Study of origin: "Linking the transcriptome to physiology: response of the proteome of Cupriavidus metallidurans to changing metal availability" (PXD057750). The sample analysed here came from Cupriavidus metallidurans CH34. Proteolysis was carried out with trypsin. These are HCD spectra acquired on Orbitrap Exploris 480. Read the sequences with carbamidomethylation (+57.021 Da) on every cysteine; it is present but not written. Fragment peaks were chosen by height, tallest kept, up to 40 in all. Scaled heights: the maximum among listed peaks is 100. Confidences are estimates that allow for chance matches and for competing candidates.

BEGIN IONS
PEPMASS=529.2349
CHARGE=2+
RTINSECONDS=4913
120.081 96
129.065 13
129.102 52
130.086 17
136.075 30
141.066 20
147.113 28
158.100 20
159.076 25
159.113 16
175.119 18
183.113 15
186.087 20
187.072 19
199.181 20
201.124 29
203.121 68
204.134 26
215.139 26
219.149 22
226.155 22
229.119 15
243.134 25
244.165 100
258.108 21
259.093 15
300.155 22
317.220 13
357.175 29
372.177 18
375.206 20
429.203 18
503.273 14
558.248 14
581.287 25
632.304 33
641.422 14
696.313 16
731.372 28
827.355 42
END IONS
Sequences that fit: {"MVMDMFAGR": "very high"}
Mods: none | Theoretical neutral mass: 1056.4555 Da | Precursor mass error: -0.2 ppm | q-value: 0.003 | Protein's organism: Cupriavidus metallidurans | Residues the ladder does not order: M1-V2, M5-G8
Fragment ions: imm. F at 120.08, y1 at 175.12, a2 at 203.12, y5 at 581.29, y6 at 696.31, y7 at 827.36
Probably co-isolated: ADLEELGQVEQMPK/3 at m/z 529.60, with y1 at 147.11, b2 at 187.07, y2 at 244.17, b3 at 300.16, y3 at 375.21, y5 at 632.30, y6 at 731.37